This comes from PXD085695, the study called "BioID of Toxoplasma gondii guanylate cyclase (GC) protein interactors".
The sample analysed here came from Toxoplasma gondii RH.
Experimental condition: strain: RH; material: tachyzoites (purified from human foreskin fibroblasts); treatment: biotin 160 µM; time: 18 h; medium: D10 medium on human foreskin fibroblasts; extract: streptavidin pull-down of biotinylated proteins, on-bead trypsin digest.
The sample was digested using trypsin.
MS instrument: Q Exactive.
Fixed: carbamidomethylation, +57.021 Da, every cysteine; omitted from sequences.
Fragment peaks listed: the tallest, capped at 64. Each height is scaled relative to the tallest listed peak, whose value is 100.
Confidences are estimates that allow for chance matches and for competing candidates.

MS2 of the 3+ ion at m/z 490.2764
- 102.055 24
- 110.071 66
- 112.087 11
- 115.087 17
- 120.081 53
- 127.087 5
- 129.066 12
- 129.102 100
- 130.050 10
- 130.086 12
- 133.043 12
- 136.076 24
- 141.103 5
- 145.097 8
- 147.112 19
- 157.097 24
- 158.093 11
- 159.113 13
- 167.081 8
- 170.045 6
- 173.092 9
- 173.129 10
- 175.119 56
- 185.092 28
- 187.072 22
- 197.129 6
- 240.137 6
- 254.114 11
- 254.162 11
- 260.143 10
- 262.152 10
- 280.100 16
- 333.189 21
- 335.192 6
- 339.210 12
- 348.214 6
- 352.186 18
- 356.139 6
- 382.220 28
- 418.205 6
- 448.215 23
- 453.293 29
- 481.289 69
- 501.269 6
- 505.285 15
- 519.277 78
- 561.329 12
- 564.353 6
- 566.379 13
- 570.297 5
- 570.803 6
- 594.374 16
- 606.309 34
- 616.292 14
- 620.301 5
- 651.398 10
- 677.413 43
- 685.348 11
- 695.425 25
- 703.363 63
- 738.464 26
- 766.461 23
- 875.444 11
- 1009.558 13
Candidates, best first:
  RPQVITAPSPSSTK, 99%
Modified residues: none
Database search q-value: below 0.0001
Protein: Amine-terminal region of chorein, A TM vesicle-mediated sorter (BN1205_091770, A0A125YS52)
Protein positions: 284-297
Measured neutral mass: 1467.807 Da
Fragment annotation: y1-H2O = 129.102, y5 = 519.277, b4 = 481.289, y7 = 703.363, b6-H2O = 677.413, y6 = 606.309, a4 = 453.293, b3 = 382.220, a7 = 738.464, b6 = 695.425, b7 = 766.461, y1 = 147.112, y7^2 = 352.186, b5 = 594.374, a5 = 566.379, y1-NH3 = 130.086, b6-H2O^2 = 339.210, imm R-NH3 = 112.087, y9 = 875.444, y7-H2O = 685.348, b2 = 254.162, y5^2 = 260.143, b6^2 = 348.214, y3 = 335.192, y5-H2O = 501.269